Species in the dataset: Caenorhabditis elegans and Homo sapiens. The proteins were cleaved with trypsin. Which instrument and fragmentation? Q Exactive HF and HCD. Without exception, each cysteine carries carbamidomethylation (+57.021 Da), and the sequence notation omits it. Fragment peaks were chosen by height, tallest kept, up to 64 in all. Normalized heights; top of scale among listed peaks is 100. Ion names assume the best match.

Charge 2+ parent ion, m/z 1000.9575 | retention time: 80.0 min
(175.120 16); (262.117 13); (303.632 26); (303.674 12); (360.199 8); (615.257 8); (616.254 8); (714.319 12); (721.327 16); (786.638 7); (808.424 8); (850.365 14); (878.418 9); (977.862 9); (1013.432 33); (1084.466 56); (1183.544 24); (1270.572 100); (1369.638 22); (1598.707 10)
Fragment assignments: -
Rank 1: not identified
Observed mass: 1999.900 Da